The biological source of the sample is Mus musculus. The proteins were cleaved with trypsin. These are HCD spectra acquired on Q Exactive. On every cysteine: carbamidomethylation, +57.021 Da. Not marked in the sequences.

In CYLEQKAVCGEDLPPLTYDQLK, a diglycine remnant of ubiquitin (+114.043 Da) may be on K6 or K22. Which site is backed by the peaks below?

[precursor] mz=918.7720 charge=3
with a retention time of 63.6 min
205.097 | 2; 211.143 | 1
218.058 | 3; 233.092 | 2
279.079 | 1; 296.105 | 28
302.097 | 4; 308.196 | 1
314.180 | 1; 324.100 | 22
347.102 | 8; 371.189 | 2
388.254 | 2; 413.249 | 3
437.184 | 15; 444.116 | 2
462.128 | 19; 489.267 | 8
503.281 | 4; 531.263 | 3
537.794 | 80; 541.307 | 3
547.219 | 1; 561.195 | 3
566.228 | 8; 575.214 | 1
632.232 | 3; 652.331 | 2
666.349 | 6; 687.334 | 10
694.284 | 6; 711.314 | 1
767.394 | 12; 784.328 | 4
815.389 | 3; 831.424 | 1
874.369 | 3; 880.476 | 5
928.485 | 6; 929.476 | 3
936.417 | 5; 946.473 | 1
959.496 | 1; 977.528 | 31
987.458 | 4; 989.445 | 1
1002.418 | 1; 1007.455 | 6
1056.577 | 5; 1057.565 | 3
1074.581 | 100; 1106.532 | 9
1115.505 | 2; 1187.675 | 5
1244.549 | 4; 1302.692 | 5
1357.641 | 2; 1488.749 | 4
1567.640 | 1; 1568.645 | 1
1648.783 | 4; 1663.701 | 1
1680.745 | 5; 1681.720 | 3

Localized to K6: CYLEQK(gg)AVCGEDLPPLTYDQLK. Supporting ion data: y9++ at 537.794, y8 at 977.528 and y9 at 1074.581. Fit: K6, not K22.

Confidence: firm, 99%
What each peak is: 388.25 -> y3, 503.28 -> y4, 666.35 -> y5, 767.39 -> y6, 880.48 -> y7, 977.53 -> y8, 489.27 -> y8++, 1074.58 -> y9, 537.79 -> y9++, 1187.68 -> y10, 1302.69 -> y11, 1488.75 -> y13, 1648.78 -> y14, 324.10 -> b2, 437.18 -> b3, 566.23 -> b4, 694.28 -> b5, 936.42 -> b6, 1007.46 -> b7, 1106.53 -> b8, 1567.64 -> b12, 784.33 -> b12++, 1680.75 -> b13, 1056.58 -> y9-H2O, 989.45 -> b7-H2O, 1663.70 -> b13-NH3, 296.11 -> a2, 211.14 -> internal-LP, 218.06 -> internal-CG, 302.10 -> internal-GED, 308.20 -> internal-LPP, 314.18 -> internal-K(gg)A, 347.10 -> internal-CGE, 371.19 -> internal-LEQ, 413.25 -> internal-K(gg)AV, 462.13 -> internal-CGED, 541.31 -> internal-QK(gg)AV, 687.33 -> internal-PPLTYD, 1568.65 -> b12 isotope